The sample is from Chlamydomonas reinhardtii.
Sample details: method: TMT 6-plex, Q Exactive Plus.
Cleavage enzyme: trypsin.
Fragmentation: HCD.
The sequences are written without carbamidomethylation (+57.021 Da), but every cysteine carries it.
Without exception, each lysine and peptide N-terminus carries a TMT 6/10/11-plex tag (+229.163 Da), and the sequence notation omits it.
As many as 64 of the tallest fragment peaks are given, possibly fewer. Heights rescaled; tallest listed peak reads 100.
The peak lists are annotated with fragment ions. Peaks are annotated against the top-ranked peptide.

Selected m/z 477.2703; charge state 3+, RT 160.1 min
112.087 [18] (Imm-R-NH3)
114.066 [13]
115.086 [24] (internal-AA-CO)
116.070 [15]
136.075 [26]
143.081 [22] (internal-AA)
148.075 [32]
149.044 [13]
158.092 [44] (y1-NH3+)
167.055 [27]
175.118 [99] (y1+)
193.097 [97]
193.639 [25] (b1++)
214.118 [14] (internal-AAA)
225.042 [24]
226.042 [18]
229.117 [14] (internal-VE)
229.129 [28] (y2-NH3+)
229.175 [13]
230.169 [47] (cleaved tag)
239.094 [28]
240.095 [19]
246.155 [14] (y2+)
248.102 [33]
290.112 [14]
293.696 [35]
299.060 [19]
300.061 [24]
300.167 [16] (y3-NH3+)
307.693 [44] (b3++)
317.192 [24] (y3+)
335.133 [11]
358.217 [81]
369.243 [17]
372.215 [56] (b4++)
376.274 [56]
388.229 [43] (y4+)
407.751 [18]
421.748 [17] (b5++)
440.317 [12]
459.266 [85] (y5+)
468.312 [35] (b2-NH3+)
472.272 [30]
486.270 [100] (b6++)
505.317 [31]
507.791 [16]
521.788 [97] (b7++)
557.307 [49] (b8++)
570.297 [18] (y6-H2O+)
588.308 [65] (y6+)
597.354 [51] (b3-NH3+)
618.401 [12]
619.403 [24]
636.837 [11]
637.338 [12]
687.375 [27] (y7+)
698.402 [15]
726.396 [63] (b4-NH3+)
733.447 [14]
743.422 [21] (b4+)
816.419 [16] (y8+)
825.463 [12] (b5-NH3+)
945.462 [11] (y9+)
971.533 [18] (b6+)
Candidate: RVEEVEAAAAR
Estimated probability: 99%
Modified residues: only the fixed ones
Elemental formula: C57[13C]4H105N18[15N]O20
Theoretical neutral mass: 1428.7888 Da
Mass error: +0.2 ppm
Explained intensity: 60%
Backbone bonds with an ion: 10 of 10
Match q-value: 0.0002
From protein: Uncharacterized protein (CHLRE_06g275950v5, A0A2K3DNN1)
Order taken from the database: none